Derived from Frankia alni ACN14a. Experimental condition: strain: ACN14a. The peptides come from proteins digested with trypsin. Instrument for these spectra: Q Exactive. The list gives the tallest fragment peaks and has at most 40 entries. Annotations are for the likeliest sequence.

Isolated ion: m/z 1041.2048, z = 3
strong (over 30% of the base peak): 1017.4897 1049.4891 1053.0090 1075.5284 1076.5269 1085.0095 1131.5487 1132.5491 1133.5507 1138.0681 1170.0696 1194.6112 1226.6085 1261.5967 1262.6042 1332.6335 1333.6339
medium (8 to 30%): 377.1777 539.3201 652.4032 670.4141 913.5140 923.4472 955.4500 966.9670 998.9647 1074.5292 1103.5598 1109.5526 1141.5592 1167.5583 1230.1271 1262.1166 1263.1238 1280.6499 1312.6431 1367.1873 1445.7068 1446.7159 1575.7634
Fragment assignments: 923.4472 = y7+; 955.4500 = y16++; 998.9647 = y17++; 1049.4891 = y18++; 1085.0095 = y19++; 1141.5592 = y20++; 1170.0696 = y21++; 1226.6085 = y22++; 1262.1166 = y23++; 1312.6431 = y24++; 670.4141 = b7+; 1133.5507 = y9-H2O+; 966.9670 = y17-CH4SO++; 1017.4897 = y18-CH4SO++; 1053.0090 = y19-CH4SO++; 1109.5526 = y20-CH4SO++; 1132.5491 = y20-H2O++; 1138.0681 = y21-CH4SO++; 1194.6112 = y22-CH4SO++; 1230.1271 = y23-CH4SO++; 1280.6499 = y24-CH4SO++; 1446.7159 = y27-NH3++; 652.4032 = b7-H2O+
Proposed peptide: VLLTATALGLATSPM[+15.9949]SQAIDVEGMREQFR, 45% / VLLTATALGLATSPMSQAIDVEGM[+15.9949]REQFR, 45%
Localization is not certain.
From protein: Nitroreductase domain-containing protein (FRAAL1586, Q0RQD4); Taxon: Frankia alni